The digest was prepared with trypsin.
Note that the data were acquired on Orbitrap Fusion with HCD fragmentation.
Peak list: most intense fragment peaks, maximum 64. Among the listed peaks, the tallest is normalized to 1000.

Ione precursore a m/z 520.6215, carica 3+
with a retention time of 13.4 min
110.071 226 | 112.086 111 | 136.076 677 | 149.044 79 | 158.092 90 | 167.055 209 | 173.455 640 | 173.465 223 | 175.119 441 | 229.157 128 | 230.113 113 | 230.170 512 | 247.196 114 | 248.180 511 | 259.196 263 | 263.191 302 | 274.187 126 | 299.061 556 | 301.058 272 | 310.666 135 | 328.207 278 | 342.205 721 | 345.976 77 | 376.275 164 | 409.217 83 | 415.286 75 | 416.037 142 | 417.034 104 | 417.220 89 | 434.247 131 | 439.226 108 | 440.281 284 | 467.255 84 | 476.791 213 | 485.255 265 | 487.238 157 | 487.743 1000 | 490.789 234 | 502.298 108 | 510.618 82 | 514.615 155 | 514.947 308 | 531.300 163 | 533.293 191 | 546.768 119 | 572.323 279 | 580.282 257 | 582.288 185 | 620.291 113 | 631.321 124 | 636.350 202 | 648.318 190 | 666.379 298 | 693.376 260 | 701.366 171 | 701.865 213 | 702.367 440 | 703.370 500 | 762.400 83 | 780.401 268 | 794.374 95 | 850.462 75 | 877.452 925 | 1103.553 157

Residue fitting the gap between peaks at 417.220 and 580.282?
The separation is 163.062, consistent with tyrosine (Y) at residue mass 163.063.

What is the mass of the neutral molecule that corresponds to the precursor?
Computed: 1558.843 Da. Method: (m/z − 1.00728) × 3.

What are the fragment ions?
112.086 (imm R-NH3), 136.076 (imm Y), 158.092 (y1-NH3), 175.119 (y1), 229.157 (b2++), 230.170 (whole tag), 342.205 (b4++), 417.220 (y3), 434.247 (b6++), 439.226 (y7++), 440.281 (b2-NH3), 490.789 (b7++), 514.615 (p-H2O+++), 514.947 (p-NH3+++), 572.323 (b8++), 580.282 (y4), 636.350 (b9++), 666.379 (b4-NH3), 780.401 (y6), 850.462 (b6-NH3), 877.452 (y7), 1103.553 (y9)

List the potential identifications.
[+229.1629]-ARPEPSIYQNR (prob. 99%)

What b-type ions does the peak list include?
b2, b4, b6, b7, b8 and b9.